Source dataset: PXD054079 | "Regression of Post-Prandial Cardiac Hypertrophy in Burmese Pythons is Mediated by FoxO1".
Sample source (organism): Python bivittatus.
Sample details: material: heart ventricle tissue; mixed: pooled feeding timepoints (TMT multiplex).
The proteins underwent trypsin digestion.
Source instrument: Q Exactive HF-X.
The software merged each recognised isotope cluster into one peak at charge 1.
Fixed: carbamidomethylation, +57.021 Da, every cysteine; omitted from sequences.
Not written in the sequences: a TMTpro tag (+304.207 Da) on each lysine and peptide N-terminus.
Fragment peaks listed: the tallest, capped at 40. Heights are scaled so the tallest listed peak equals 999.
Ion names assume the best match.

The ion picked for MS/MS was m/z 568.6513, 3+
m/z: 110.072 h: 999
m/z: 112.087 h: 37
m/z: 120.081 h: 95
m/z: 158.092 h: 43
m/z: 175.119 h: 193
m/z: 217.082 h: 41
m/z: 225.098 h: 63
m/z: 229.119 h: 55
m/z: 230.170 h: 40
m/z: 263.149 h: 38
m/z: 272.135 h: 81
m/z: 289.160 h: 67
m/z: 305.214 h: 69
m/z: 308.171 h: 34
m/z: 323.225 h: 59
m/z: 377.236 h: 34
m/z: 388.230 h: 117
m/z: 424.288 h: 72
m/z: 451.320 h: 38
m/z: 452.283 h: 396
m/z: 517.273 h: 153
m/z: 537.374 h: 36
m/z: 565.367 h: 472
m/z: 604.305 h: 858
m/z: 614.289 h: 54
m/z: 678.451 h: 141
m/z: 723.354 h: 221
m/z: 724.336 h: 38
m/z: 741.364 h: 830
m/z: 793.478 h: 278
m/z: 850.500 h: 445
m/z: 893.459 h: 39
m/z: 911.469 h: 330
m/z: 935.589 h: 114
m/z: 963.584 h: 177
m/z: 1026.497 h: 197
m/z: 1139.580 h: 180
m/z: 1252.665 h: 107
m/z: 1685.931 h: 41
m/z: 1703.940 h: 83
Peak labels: imm(H) at 110.072; y(5) at 604.305; y(6) at 741.364; b(2) at 565.367; b(5) at 850.500; b(1) at 452.283; y(8) at 911.469; b(4) at 793.478; y(6)-18 at 723.354; y(9) at 1026.497; y(1) at 175.119; y(10) at 1139.580; b(6) at 963.584; y(4) at 517.273; b(3) at 678.451; y(3) at 388.230; a(6) at 935.589; y(11) at 1252.665; imm(F) at 120.081; p at 1703.940; y(2)-17 at 272.135; a(1) at 424.288; tag ion at 305.214; y(2) at 289.160; internal HS at 225.098; internal LD at 229.119; y(1)-17 at 158.092; internal SE at 217.082; y(8)-18 at 893.459; y(6)-17 at 724.336; imm(R-17) at 112.087; a(2) at 537.374; internal GLH at 308.171
Candidates:
  FLLDGLHSEVNR (confidence 99%)
Modified residues: only the fixed ones | Molecular formula: C70[13C]7H123N19[15N]2O22 | Precursor error: -0.4 ppm | Explained intensity: 96% | Taxon: Python bivittatus | Observed mass: 1702.932 Da | Order not fixed by the main ion series: none